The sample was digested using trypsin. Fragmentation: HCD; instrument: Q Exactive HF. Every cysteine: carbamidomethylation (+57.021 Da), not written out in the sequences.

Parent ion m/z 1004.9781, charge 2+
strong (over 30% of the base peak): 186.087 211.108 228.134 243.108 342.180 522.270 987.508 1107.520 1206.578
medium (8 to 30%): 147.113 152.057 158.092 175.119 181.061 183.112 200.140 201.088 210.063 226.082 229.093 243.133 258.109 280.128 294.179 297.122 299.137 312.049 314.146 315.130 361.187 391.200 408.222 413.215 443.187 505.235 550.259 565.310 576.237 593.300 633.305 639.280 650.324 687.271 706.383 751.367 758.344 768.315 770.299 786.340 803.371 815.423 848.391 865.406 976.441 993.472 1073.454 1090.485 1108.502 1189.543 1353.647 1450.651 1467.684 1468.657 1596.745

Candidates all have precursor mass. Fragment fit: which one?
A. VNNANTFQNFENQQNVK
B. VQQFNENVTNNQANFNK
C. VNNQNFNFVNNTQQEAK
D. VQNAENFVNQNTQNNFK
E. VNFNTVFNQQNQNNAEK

Candidate D: VQNAENFVNQNTQNNFK. How many b and y ions does each candidate match? 1 for A, 5 for B, 1 for C, 17 for D and 2 for E.

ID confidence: 0.99
Identified fragments:
y1	147.113
y2	294.179
y3	408.222
y4	522.270
y5	650.324
y6	751.367
y7	865.406
y8	993.472
y9	1107.520
y10	1206.578
y11	1353.647
y12	1467.684
y13	1596.745
b2	228.134
b3	342.180
b4	413.215
b7	803.371
y3-17	391.200
y4-17	505.235
y5-17	633.305
y7-17	848.391
y8-17	976.441
y9-17	1090.485
y10-17	1189.543
y12-17	1450.651
b2-17	211.108
b6-17	639.280
b7-17	786.340
a2	200.140
int(NA-28)	158.092
int(NA)	186.087
int(AE)	201.088
int(NN)	229.093
int(QN)	243.108
int(QNA)	314.146
int(NAE)	315.130
int(NFV)	361.187
int(QNAE)	443.187